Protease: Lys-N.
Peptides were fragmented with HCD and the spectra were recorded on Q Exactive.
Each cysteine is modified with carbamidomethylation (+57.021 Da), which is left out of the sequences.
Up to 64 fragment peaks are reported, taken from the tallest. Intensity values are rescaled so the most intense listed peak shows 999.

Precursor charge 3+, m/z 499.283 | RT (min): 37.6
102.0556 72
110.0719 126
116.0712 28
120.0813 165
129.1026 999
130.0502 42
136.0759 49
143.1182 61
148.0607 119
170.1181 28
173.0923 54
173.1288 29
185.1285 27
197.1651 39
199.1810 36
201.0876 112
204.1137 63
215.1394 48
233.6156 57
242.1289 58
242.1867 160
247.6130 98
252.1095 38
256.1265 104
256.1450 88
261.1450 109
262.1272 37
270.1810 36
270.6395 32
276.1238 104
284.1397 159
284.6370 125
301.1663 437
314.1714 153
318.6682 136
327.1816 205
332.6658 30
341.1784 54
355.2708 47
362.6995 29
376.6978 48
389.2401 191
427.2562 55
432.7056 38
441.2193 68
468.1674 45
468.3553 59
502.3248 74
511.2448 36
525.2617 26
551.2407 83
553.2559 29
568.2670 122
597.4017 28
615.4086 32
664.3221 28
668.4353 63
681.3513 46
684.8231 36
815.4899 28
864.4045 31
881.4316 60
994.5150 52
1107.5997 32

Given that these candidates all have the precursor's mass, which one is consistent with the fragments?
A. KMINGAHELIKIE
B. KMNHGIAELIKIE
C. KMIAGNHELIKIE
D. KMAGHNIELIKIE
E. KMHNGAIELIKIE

B. Matched b and y ions by option: 10 for A, 17 for B, 10 for C, 11 for D and 14 for E.

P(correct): 99%
Explained peaks: 102.0556 is immonium E, 110.0719 is immonium H, 130.0502 is y1-18, 148.0607 is y1, 247.6130 is b4-17^2+, 256.1265 is b4^2+, 261.1450 is y2, 276.1238 is b5-17^2+, 284.6370 is b5^2+, 314.1714 is int(IAE), 332.6658 is b6-17^2+, 341.1784 is b6^2+, 355.2708 is int(LIK), 376.6978 is b7^2+, 389.2401 is y3, 427.2562 is int(IAEL), 432.7056 is b8-17^2+, 441.2193 is b8^2+, 468.3553 is int(LIKI), 502.3248 is y4, 511.2448 is b4, 551.2407 is b5-17, 568.2670 is b5, 597.4017 is y5-18, 615.4086 is y5, 664.3221 is b6-17, 681.3513 is b6, 815.4899 is y7, 864.4045 is b8-17, 881.4316 is b8, 994.5150 is b9, 1107.5997 is b10